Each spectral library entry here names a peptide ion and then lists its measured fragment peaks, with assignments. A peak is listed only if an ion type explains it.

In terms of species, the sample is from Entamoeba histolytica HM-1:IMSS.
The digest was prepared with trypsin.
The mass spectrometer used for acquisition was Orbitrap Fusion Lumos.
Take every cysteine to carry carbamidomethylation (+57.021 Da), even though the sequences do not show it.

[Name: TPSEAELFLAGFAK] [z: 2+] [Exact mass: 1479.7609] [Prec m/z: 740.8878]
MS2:
(157.10,373) int PS-CO
(167.08,254) int PS-H2O
(171.11,1000) a2
(185.09,468) int PS
(199.11,568) b2
(201.12,616) y2-NH3
(217.08,284) int SE
(218.15,443) y2
(268.13,235) b3-H2O
(276.13,271) int AGF
(296.12,356) int PSE-H2O
(314.13,227) int PSE
(365.22,328) y3
(385.17,346) int PSEA
(397.17,235) b4-H2O
(415.18,237) b4
(422.24,807) y4
(493.28,662) y5
(606.36,528) y6
(615.26,222) b6
(690.36,536) y13^2
(753.43,961) y7
(866.51,652) y8
(995.56,505) y9
(996.56,509) y9 iso1
(1066.59,888) y10
(1195.64,512) y11
(1282.67,889) y12
END
Conf.: firm, 99%

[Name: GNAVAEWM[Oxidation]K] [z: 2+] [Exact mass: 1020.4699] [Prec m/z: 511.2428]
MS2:
(129.10,211) y1-H2O
(130.09,94) y1-NH3
(143.12,173) int AV-CO
(147.11,191) y1
(155.05,235) b2-NH3
(159.09,119) immonium W
(171.11,85) int AV
(172.07,1000) b2
(226.08,78) b3-NH3
(230.15,89) y2-CH4SO
(243.11,679) b3
(294.15,238) y2
(387.17,102) int AEW
(416.23,120) y3-CH4SO
(480.23,247) y3
(534.20,63) int AEWM[Oxidation]
(545.27,72) y4-CH4SO
(609.27,135) y4
(616.31,506) y5-CH4SO
(680.31,664) y5
(715.38,216) y6-CH4SO
(779.37,245) y6
(786.42,125) y7-CH4SO
(850.41,133) y7
END
Conf.: firm, 99%